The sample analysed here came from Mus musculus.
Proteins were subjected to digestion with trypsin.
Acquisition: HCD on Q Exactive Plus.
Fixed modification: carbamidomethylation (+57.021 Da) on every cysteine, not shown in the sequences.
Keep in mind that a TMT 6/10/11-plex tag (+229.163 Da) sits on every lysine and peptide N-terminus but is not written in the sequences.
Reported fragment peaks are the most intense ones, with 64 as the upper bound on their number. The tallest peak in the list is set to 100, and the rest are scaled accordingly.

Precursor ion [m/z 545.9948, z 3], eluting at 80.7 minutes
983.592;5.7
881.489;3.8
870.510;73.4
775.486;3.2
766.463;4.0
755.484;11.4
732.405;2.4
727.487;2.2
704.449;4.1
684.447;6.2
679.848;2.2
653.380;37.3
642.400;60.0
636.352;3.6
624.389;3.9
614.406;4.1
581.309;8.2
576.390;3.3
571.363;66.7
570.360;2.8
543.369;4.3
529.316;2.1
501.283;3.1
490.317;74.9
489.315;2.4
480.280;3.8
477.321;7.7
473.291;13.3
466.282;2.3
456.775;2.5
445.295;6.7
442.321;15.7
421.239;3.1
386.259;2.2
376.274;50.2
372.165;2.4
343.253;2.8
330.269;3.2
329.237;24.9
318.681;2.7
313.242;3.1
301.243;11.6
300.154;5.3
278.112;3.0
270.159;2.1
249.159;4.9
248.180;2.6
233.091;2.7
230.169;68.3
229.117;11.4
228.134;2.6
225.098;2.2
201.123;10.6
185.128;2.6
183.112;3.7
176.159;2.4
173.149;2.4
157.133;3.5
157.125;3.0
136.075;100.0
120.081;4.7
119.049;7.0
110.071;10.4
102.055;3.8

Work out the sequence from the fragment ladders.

The precursor's neutral mass is 1634.963 Da, given m/z 545.9948 and charge 3+.

Starting from water plus a proton (19.018), the y series reads from the C-terminus:
y1 376.274: +357.256 = K(+229.16)
y2 490.317: +114.043 = N
y3 653.380: +163.063 = Y
y4 766.463: +113.083 = L/I
y5 881.489: +115.026 = D
What is left from the last y ion to MH+: 754.48 = a gap that this step does not resolve

From the N-terminus, the b series, with one proton (1.007) as its origin:
b1 329.237: +328.230 = V with the terminal +229.16
b2 442.321: +113.084 = L/I
b3 571.363: +129.042 = E
b4 642.400: +71.037 = A
b5 755.484: +113.084 = L/I
b6 870.510: +115.026 = D
b7 983.592: +113.082 = L/I
From the last b ion to the whole peptide (MH+ - H2O): 634.37 = a gap that this step does not resolve

matched_peptide = VLEALDLYNK; calculated_mass = 1634.965 Da. Telling L from I takes more than these masses.

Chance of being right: 0.99
Explained peaks:
immonium E	102.055
immonium Y	136.075
int(AL-CO)	157.133
int(AL)	185.128
int(LD-CO)	201.123
int(LD)	229.117
cleaved tag	230.169
int(YN)	278.112
int(ALD)	300.154
a1	301.243
y3-NH3²⁺	318.681
b1	329.237
y1	376.274
b2	442.321
y2-NH3	473.291
y2	490.317
a3	543.369
b3	571.363
a4	614.406
b4-H2O	624.389
y3-NH3	636.352
b4	642.400
y3	653.380
a5	727.487
b5	755.484
y4	766.463
b6	870.510
y5	881.489
b7	983.592